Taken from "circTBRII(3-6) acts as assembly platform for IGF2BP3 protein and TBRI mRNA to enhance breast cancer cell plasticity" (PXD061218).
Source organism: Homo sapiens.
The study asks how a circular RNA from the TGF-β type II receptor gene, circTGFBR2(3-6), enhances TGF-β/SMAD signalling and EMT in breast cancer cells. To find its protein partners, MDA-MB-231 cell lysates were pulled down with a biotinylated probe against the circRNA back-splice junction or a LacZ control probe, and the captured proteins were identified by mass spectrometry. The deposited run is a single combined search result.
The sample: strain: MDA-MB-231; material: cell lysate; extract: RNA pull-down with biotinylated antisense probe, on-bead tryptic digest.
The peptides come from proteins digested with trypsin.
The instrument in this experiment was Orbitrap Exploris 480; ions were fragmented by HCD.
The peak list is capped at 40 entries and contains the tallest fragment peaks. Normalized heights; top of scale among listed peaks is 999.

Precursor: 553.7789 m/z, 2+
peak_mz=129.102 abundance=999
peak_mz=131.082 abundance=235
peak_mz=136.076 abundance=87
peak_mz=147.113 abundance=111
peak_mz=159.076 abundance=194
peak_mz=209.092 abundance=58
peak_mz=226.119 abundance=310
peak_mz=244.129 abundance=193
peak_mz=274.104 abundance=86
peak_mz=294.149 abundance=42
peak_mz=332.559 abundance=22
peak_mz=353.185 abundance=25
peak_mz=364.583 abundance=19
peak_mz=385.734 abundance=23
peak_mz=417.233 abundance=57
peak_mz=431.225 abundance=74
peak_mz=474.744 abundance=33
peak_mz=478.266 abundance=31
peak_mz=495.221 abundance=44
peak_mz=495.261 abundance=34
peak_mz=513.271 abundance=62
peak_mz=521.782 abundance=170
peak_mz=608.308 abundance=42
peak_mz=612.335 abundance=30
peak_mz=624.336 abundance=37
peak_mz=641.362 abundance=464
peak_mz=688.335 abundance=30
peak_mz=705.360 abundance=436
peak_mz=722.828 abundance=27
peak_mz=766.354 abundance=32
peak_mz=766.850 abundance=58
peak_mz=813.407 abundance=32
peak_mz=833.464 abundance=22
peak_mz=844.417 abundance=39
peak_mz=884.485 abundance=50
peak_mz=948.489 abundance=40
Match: SADKPLSNM[+15.9949]K 99%
Formula: C45H79N13O17S
Precursor mass error: -0.5 ppm
Share of listed intensity explained: 76%
Bond coverage: 7 of 9
Taxon: Homo sapiens
Neutral mass: 1105.543 Da
Cleavage: one end was not made by the enzyme
Residues the ladder does not order: S1-A2, S7-N8
Fragment assignments: 129.102 = y1-H2O | 641.362 = y6-CH4SO | 705.360 = y6 | 131.082 = a2 | 159.076 = b2 | 521.782 = p-CH4SO^2 | 147.113 = y1 | 274.104 = b3 | 431.225 = y4-CH4SO | 417.233 = y7^2 | 884.485 = y8-CH4SO | 495.221 = y4 | 608.308 = y5 | 294.149 = y2 | 948.489 = y8 | 474.744 = y8^2 | 813.407 = b8 | 688.335 = y6-NH3 | 612.335 = b6 | 353.185 = y6^2 | 833.464 = y7